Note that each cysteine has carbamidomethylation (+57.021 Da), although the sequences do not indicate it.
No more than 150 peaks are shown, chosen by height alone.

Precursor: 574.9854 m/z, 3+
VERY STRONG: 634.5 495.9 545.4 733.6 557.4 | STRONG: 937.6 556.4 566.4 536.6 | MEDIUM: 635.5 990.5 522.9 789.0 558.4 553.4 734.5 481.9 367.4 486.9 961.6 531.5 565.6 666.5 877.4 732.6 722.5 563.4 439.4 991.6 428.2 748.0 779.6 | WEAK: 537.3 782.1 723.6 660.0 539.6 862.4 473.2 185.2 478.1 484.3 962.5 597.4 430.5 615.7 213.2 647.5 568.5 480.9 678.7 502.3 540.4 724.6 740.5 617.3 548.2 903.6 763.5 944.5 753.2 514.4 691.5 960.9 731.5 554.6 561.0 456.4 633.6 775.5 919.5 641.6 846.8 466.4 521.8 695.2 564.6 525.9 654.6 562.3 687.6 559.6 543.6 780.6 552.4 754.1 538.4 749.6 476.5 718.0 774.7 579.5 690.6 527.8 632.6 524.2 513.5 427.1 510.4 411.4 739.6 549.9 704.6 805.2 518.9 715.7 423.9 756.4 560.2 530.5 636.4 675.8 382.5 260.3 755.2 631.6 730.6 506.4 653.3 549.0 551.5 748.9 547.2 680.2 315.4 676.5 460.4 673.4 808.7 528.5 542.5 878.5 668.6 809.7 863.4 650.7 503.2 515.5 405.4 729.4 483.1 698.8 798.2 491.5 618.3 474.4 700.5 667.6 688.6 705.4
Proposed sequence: KFETQENLVGFGLIK, secure, 99%
Modifications: none; Molecular formula: C80H127N19O23; Mass error: -0.5 ppm; Bonds covered: 5 of 14; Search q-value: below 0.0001; Protein's organism: Magallana gigas; Order not shown by the fragments: K1-E6, G10-L13, I14-K15
Annotation:
mz,ion
367.4,y7++
480.9,y9++
486.9,b8-H2O++
495.9,b8++
536.6,y10-H2O++ or b9-H2O++
545.4,y10++ or b9++
634.5,y6+
635.5,y6+ isotope
732.6,b13++
733.6,y7+
734.5,y7+ isotope
763.5,b6+
789.0,b14++ or y14-H2O++
877.4,b7+
878.5,b7+ isotope
990.5,b8+
991.6,b8+ isotope

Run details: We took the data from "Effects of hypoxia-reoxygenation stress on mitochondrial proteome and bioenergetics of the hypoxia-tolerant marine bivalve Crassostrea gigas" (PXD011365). Organism of origin: Magallana gigas. Sample details: material: gill mitochondria; extract: phosphoprotein-enriched mitochondrial proteins. The protein sample was treated with trypsin for digestion. Low-resolution MS/MS; allow 0.5 m/z on fragment masses.